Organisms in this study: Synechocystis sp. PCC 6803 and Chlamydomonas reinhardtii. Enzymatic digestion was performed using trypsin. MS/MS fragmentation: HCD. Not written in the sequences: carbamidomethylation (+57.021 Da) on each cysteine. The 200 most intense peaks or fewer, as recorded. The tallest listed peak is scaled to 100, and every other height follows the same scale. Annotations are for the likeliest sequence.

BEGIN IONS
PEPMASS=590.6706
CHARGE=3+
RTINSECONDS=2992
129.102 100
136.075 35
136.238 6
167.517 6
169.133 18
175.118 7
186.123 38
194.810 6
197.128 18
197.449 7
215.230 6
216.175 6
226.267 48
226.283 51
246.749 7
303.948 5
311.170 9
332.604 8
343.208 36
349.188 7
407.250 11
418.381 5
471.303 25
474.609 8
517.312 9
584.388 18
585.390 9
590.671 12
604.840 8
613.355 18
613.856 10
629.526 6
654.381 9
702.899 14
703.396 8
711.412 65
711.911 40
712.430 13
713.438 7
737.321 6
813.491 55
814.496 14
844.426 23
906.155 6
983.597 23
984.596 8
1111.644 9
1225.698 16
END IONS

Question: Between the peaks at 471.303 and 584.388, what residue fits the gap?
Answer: A residue mass of 113.084, that of leucine or isoleucine (L/I), matches the observed gap of 113.085.

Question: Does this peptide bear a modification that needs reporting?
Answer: Nope.

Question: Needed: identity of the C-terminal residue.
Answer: Residue: arginine (R).

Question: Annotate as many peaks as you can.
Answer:
136.075: immonium Y
169.133: internal PV-CO
175.118: y1
186.123: internal GK
197.128: internal PV
311.170: internal PVN
343.208: y3
349.188: b3
407.250: y7++
471.303: y4
474.609: y13+++
517.312: y14+++
584.388: y5
585.390: y5 isotope
590.671: precursor+++
604.840: y11-NH3++
613.355: y11++
613.856: y11++ isotope
702.899: y13-NH3++
703.396: y13-NH3++ isotope
711.412: y13++
711.911: y13++ isotope
813.491: y7
814.496: y7 isotope
844.426: b8
983.597: y9
984.596: y9 isotope
1111.644: y10
1225.698: y11

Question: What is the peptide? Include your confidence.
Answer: YGKPVNQGITQLKPAR
Estimated probability: 99%